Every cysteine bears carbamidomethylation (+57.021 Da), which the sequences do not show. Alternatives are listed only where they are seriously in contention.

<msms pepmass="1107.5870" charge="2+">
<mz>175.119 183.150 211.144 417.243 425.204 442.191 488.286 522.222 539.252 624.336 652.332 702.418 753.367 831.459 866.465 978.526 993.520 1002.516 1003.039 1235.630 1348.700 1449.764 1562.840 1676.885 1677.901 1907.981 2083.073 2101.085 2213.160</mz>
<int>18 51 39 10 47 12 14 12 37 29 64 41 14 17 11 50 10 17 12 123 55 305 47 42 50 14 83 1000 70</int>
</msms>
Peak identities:
* 175.119 = y1
* 183.150 = a2
* 211.144 = b2
* 417.243 = y3
* 425.204 = internal PPTE
* 442.191 = internal PTEN
* 488.286 = y4
* 624.336 = a6
* 652.332 = b6
* 702.418 = y6
* 831.459 = y7
* 866.465 = b8
* 978.526 = y8
* 993.520 = y17-H2O++
* 1002.516 = y17++
* 1235.630 = y10
* 1348.700 = y11
* 1449.764 = y12
* 1562.840 = y13
* 1676.885 = y14
* 1677.901 = y14 M+1
* 2083.073 = y18-H2O
* 2101.085 = y18
Best match: IPPTENITLQEFETLALER
Assignment confidence: 0.99
Could also be: none found
Mods: none
Calculated mass: 2213.1580 Da
Precursor error: +0.7 ppm
Intensity explained: 93%
Backbone bonds with an ion: 13 of 18
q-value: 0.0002
From protein: DNA primase large subunit (LOC113501495, A0A7E5WDG2)
Precursor neutral mass: 2213.159 Da

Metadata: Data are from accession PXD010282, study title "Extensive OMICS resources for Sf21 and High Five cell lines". Organisms in this study: Spodoptera frugiperda and Trichoplusia ni. Sample conditions: strain: High Five; material: cells; extract: tryptic peptides, high pH reversed-phase prefractionated; method: MaxQuant Andromeda peak list, HCD FTMS. Enzyme: trypsin. Fragment m/z values are singly charged equivalents where a charge could be assigned, and as recorded otherwise.